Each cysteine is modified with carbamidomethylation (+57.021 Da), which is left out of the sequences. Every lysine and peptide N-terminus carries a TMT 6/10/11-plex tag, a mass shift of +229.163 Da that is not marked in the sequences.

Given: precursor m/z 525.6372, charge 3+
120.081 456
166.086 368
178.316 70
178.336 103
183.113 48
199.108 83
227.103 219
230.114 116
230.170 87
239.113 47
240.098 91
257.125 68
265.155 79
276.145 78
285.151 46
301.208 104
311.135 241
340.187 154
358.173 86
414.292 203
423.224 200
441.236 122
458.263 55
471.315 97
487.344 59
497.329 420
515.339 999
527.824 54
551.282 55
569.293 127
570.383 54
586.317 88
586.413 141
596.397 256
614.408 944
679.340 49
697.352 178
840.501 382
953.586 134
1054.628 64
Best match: ALTVPELTQQVF
Confidence: 99%
Chemical formula: C70[13C]4H120N15[15N]O21; Calculated monoisotopic mass: 1573.8918 Da; Bonds covered: 9 of 11; Protein match: Tubulin beta chain (TUBB, P07437); Position in protein: 283-294; Measured neutral mass: 1573.890 Da; Order not shown by the fragments: P5-E6
Peaks accounted for: b(3) (515.339), b(4) (614.408), Imm-F (120.081), b(3)-H2O (497.329), b(6) (840.501), y(1) (166.086), b(4)-H2O (596.397), internal-PE (227.103), b(2) (414.292), internal-PELTQQ (697.352), internal-PEL (340.187), a(4) (586.413), b(7) (953.586), internal-PELTQ (569.293), internal-PELT (441.236), internal-TQ (230.114), b(1) (301.208), tag ion (230.170), internal-TQQ (358.173), internal-PE-CO (199.108), y(2) (265.155), internal-QQ (257.125), b(8) (1054.628), a(3) (487.344)

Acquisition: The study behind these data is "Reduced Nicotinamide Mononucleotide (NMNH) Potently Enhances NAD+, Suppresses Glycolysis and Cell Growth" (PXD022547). Source organism: Homo sapiens. Enzyme: trypsin. The measurements used Orbitrap Fusion Lumos as the mass spectrometer and HCD for fragmentation.